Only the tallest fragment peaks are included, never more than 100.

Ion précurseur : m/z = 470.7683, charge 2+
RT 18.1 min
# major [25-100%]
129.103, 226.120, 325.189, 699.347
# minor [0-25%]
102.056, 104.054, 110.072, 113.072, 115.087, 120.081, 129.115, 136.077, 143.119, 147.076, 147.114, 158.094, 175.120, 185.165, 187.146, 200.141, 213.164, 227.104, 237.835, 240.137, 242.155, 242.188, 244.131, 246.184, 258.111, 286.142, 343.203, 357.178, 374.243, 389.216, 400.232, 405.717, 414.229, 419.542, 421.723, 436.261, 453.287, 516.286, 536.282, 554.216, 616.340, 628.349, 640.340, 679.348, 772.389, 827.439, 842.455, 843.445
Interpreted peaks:
- 175.120: y1
- 389.216: y3
- 536.282: y4
- 699.347: y5
- 827.439: y6
- 414.229: y6++
- 242.188: b2
- 158.094: y1-NH3
- 405.717: y6-NH3++
- 120.081: Imm-F
- 129.115: Imm-R
- 136.077: Imm-Y
First choice: LKYFVDR
Confidence: 95%
Explained intensity: 31%
Bond coverage: 5 of 6
Order taken from the database: V5-D6

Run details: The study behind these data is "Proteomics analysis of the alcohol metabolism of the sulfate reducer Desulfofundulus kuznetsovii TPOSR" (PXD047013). The sample was taken from Desulfofundulus sp. TPOSR. The study asks which enzymes a newly isolated thermophilic sulfate reducer uses to oxidise methanol, since its methyl transferase operon is incomplete. Cells were grown with sulfate and methanol, ethanol or lactate as electron donor, in medium with or without cobalt and vitamin B12, and whole-cell proteomes were compared by label-free quantification. Conditions of this sample: strain: TPOSR (DSM 110707); genome: GCF_011393055.1; material: cells; treatment: lactate (20 mM) as electron donor; time: mid-exponential phase. Cleaved with trypsin. The mass spectrometer used was Orbitrap Exploris 480, with HCD as the fragmentation method.